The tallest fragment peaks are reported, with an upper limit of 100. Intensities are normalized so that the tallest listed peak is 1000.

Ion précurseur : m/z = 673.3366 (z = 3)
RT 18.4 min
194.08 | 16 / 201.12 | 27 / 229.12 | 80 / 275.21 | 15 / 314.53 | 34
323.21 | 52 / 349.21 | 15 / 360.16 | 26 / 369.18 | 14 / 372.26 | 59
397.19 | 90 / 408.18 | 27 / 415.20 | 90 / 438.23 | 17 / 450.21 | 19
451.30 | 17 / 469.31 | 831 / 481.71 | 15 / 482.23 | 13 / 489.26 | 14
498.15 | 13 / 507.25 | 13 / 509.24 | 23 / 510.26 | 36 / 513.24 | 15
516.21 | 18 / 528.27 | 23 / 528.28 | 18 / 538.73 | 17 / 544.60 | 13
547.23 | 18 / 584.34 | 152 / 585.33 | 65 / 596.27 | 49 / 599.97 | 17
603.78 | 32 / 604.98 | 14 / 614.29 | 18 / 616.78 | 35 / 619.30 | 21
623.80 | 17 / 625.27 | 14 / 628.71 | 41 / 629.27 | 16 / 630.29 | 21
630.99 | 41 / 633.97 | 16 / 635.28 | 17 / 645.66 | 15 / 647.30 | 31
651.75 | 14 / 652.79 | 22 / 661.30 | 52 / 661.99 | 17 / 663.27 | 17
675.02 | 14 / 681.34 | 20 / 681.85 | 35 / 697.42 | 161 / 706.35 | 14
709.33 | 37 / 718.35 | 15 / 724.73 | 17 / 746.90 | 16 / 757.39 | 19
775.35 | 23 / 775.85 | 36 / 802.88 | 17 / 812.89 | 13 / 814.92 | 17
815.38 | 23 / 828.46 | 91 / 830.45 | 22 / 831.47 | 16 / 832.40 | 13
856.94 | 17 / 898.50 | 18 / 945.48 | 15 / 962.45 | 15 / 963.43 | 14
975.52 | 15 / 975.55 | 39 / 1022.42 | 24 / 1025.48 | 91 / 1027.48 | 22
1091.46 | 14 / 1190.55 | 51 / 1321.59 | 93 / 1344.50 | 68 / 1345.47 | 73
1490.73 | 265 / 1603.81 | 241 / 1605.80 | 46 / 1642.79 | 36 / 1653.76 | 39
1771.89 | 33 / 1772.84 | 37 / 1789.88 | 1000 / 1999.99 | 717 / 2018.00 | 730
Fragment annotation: y2 (275.21), y3 (372.26), y4 (469.31), y5 (584.34), y6 (697.42), y6(2+) (349.21), y7 (828.46), y8 (975.52), y11(2+) (681.34), y12 (1490.73), y13 (1603.81), y14 (1789.88), b2 (229.12), b3 (415.20), b4 (528.28), b9 (1190.55), b10 (1321.59), b10(2+) (661.30), b12(2+) (775.35), y4-H2O (451.30), y14-H2O (1771.89), y14-NH3 (1772.84), b3-H2O (397.19), b4-H2O (510.26), b8-H2O (1025.48), b8-H2O(2+) (513.24), b10-NH3(2+) (652.79), b11-NH3(2+) (709.33), b13-NH3(2+) (815.38), a2 (201.12), precursor (2018.00), internal PPK (323.21), internal MLD (360.16), internal DPPK (438.23), b12(2+) M+1 (775.85)
Peptide: EVWIERDDFMLDPPKK (high, 99%)
Modifications: none | Monoisotopic mass: 2016.9979 Da | Precursor mass error: -4.9 ppm | Cleavages seen: 11 of 15 | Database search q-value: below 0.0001 | Protein: Glutamine--tRNA ligase (glnS, B2UNE7) | Species: Akkermansia muciniphila | Measured neutral mass: 2016.988 Da | Residues the ladder does not order: E1-V2, R6-D8

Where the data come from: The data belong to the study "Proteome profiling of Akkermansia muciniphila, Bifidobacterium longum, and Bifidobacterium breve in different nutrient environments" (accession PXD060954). Source species: Akkermansia muciniphila ATCC BAA-835. The study asks how glycans shape growth and protein expression of Akkermansia muciniphila, Bifidobacterium breve and Bifidobacterium longum in monoculture and pairwise co-culture. Cultures were grown anaerobically for 24 h in BHI base medium alone or with glucose + N-acetylglucosamine, mucin or arabinoxylan, with three biological replicates each, and analysed by label-free proteomics. Sample details: strain: ATCC BAA-835; treatment: monoculture; medium: BHI base medium; material: cell pellet; time: 24 h. Cleavage enzyme: trypsin. Note that the instrument was timsTOF Pro.